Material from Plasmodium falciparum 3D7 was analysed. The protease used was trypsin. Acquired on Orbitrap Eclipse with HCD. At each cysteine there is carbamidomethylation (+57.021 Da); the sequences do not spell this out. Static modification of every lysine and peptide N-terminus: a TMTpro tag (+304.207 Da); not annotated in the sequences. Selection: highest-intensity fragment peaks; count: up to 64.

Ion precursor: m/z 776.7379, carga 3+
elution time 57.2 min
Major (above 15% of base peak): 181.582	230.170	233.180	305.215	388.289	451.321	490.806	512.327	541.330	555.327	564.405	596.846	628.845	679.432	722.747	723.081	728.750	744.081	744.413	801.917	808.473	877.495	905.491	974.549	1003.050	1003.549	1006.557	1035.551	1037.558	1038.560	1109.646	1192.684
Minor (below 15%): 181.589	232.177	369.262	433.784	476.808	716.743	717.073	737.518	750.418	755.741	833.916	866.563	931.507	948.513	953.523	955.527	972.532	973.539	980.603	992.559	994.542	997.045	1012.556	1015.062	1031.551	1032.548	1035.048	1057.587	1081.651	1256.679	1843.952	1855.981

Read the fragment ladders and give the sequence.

Converting the precursor at m/z 776.7379 (3+) to neutral mass gives 2327.192 Da.

y-ion ladder, read starting at the C-terminus, from H2O plus a proton (19.018):
y1 451.321: +432.303 = K(+304.21)
y2 564.405: +113.084 = L/I
y3 679.432: +115.027 = D
y4 808.473: +129.041 = E
Mass difference, last y ion to MH+: 1519.73 = an open gap

b ions read from the N-terminal end; the starting point is a proton (1.007):
b1 737.518: +736.511 = K(+304.21) with the terminal +304.21
b2 866.563: +129.045 = E
b3 980.603: +114.040 = N
b4 1109.646: +129.043 = E
b5 1256.679: +147.033 = M(+15.99)

b 1256.679 plus y 808.473 differs from the neutral mass plus two protons by 264.05 = an open gap

What the steps support is KENEM(+15.99)[264.05 Da]EDLK; they leave the rest open. L = Leu or Ile.

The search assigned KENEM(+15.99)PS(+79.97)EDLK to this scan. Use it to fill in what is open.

264.05 Da is PS(+79.97), whose residues add up to 264.051.
Peptide mass: 2327.190 Da (calculated).

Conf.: 0.99
Fragment matches:
305.215  whole tag
369.262  b1++
433.784  b2++
451.321  y1
490.806  b3++
555.327  b4++
564.405  y2
628.845  b5++
679.432  y3
737.518  b1
744.081  precursor-H3PO4+++
744.413  precursor-H3PO4+++ iso1
808.473  y4
833.916  b9-H3PO4++
866.563  b2
877.495  y5-H3PO4
974.549  y6-H3PO4
980.603  b3
1081.651  a4
1109.646  b4
1192.684  b5-CH4SO
1256.679  b5